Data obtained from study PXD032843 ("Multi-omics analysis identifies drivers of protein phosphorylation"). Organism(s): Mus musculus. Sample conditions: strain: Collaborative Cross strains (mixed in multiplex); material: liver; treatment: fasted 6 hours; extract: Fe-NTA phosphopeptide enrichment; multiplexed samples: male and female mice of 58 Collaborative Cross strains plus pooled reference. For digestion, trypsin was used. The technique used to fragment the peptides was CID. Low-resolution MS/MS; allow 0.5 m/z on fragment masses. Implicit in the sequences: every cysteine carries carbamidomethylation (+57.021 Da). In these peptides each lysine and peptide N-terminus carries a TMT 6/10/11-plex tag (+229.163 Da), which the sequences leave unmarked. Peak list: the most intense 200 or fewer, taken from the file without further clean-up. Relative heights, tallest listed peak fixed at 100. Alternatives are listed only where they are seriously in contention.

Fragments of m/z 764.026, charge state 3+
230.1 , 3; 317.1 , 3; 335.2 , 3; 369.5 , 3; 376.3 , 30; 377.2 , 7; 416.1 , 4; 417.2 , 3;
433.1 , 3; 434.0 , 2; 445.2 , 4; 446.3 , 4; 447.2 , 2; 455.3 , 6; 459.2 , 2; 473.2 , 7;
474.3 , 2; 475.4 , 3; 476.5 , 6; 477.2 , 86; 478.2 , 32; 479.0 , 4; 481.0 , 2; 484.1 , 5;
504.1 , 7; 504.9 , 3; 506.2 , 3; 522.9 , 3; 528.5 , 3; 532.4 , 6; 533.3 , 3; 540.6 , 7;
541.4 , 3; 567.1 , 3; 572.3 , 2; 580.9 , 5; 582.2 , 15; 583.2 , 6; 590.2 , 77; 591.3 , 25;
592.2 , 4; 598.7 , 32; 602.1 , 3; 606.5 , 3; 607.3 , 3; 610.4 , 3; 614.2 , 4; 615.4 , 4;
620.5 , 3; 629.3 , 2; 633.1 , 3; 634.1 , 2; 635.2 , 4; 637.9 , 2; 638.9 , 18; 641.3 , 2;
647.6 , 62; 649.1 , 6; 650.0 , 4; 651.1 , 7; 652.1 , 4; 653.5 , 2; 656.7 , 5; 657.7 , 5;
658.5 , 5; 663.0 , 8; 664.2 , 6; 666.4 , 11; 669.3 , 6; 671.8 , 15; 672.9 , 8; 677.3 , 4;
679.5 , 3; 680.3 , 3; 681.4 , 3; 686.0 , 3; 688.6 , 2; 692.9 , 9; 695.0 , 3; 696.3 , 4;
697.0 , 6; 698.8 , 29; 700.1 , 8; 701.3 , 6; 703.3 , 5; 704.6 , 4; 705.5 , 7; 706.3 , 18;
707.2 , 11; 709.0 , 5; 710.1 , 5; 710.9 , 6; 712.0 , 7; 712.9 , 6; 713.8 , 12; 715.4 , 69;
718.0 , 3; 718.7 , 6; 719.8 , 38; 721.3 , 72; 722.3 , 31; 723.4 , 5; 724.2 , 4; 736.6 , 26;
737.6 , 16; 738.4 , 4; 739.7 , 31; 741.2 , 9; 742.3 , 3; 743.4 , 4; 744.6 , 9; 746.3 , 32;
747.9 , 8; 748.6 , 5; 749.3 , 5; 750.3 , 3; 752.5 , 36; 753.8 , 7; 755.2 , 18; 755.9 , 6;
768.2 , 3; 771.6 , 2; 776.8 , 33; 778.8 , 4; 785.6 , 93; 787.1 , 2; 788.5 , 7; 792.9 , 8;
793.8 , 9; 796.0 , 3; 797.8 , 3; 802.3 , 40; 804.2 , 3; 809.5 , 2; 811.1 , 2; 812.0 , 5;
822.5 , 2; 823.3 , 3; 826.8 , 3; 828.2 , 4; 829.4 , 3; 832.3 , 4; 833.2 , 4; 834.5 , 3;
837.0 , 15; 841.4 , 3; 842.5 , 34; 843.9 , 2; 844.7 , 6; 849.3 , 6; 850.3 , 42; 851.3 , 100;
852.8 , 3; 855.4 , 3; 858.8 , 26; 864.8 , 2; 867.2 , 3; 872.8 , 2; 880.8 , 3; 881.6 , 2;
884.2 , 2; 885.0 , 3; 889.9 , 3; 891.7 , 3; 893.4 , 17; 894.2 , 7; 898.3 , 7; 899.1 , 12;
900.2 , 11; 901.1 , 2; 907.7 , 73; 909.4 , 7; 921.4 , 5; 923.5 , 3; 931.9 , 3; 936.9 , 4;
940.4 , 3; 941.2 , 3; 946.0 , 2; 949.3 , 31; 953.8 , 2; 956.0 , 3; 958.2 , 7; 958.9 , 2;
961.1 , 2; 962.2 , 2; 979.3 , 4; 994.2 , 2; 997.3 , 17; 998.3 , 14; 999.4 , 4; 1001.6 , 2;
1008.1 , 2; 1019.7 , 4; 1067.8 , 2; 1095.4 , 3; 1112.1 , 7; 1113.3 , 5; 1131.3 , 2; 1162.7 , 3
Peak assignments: 376.3 (y1 +K); 477.2 (y2 +T); 590.2 (y3 +I); 721.3 (y4 +M); 850.3 (y5 +E); 997.3 (y6 +F); 317.1 (b1 +S); 445.2 (b2 +Q); 582.2 (b3 +H); 893.4 (b6 +SS(ph)G); 647.6 (b10++); 785.6 (b12++ +FE); 851.3 (b13++ +M); 907.7 (b14++ +I); 598.7 (b10-H3PO4++); 671.8 (b11-H3PO4++); 736.6 (b12-H3PO4++); 858.8 (b14-H3PO4++); 377.2 (y1 iso1); 478.2 (y2 iso1); 583.2 (b3 iso1); 591.3 (y3 iso1); 722.3 (y4 iso1); 894.2 (b6 iso1); 998.3 (y6 iso1)
Leading candidate: SQHSS(ph)GNGNDFEMITK
Confidence: low
Not ruled out: SQHS(ph)SGNGNDFEMITK (very low); S(ph)QHSSGNGNDFEMITK (very low)
The site of the modification is ambiguous.
Taxon: Mus musculus | Observed mass: 2289.056 Da